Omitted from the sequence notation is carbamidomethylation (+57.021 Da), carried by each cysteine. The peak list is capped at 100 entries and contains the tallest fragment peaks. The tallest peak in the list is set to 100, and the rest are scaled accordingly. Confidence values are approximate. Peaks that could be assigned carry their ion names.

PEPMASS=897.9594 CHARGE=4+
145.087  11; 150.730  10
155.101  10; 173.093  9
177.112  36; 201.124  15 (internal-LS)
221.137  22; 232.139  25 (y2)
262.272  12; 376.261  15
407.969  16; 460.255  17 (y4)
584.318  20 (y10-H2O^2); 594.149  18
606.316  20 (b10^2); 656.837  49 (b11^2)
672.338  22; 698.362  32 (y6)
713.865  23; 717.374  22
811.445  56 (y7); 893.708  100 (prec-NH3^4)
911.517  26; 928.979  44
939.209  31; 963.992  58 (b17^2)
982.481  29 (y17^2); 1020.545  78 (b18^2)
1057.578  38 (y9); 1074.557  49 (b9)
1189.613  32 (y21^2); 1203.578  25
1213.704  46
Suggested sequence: RKGEDLFVEHTLSLTEALCGFQFVLTHLDGR
Posterior probability: 0.90
Mods: only the fixed ones
Formula: C160H250N44O48S
Calculated mass: 3587.8195 Da
Precursor mass error: -3.1 ppm
Matched intensity: 61%
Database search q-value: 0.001

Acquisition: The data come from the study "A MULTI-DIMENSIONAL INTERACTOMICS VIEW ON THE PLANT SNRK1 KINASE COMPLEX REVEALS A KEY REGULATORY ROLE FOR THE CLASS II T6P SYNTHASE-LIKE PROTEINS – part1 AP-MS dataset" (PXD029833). The sample was sourced from Arabidopsis thaliana. The study maps the protein interaction landscape of the plant SnRK1 kinase complex in Arabidopsis. This part holds affinity purification–mass spectrometry runs of GSrhino-tagged SnRK1 subunits and interactors, expressed in cell cultures or seedlings, with some experiments using DSP cross-linking or digitonin. Cleaved with trypsin.